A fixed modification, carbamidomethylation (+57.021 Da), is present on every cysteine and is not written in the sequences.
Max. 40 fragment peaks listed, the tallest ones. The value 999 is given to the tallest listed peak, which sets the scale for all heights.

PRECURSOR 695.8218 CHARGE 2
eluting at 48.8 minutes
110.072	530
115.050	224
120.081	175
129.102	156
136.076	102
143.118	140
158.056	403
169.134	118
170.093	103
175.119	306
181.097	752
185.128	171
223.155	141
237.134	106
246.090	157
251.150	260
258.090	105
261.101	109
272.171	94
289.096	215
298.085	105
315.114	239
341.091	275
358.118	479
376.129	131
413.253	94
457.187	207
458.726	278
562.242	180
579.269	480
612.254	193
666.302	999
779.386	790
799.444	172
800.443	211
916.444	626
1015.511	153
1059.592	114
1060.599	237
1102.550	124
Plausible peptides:
1) (carb)-NMSVHLSPCFR (highly likely, 90%)
Molecular formula: C58H91N19O17S2
Calculated mass: 1389.6282 Da
Precursor error: +0.6 ppm
Bond coverage: 8 of 10
Protein: Small ribosomal subunit protein uS17 (RPS11, P62280)
Residues: 108-118
Observed mass: 1389.629 Da
Identified fragments: {"110.072": "Imm-H", "120.081": "Imm-F", "158.056": "b1", "175.119": "y1", "223.155": "internal HL-CO", "237.134": "internal VH", "251.150": "internal HL", "258.090": "internal PC", "261.101": "a2", "289.096": "b2", "358.118": "b3-H2O", "376.129": "b3", "457.187": "b4-H2O", "458.726": "y7++", "562.242": "y4-NH3", "579.269": "y4", "612.254": "b5", "666.302": "y5", "779.386": "y6", "916.444": "y7", "1015.511": "y8", "1102.550": "y9"}

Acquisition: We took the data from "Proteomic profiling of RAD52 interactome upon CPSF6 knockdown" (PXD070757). Sample species: Homo sapiens. The digestion used trypsin. Peptides were fragmented with HCD and the spectra were recorded on Q Exactive.